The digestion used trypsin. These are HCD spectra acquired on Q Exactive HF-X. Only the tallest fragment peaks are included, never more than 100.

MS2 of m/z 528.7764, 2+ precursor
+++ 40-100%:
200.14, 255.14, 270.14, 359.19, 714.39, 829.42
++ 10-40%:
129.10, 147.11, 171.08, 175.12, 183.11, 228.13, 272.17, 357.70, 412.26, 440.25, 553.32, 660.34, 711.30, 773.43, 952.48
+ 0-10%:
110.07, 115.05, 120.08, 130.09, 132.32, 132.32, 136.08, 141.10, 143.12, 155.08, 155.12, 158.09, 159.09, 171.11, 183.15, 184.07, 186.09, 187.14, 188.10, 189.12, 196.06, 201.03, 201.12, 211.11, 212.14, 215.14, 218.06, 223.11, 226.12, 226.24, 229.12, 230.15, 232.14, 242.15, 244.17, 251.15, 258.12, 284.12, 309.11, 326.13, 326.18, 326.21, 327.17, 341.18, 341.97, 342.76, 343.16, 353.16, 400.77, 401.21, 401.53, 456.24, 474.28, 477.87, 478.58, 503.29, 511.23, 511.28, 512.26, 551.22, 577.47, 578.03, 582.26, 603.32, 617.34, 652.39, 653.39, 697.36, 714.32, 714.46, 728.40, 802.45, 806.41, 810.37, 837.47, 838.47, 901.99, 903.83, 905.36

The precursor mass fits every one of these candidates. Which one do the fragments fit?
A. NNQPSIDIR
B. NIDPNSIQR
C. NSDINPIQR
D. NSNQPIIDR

The peptide is NIDPNSIQR (B). Tally of matched b and y ions: 1 for A, 8 for B, 1 for C and 1 for D.

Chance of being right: 0.99
Fragment ions: [(175.12, "y1"), (503.29, "y4"), (617.34, "y5"), (714.39, "y6"), (357.70, "y6^2"), (829.42, "y7"), (228.13, "b2"), (343.16, "b3"), (158.09, "y1-NH3"), (697.36, "y6-NH3"), (211.11, "b2-NH3"), (326.13, "b3-NH3"), (200.14, "a2")]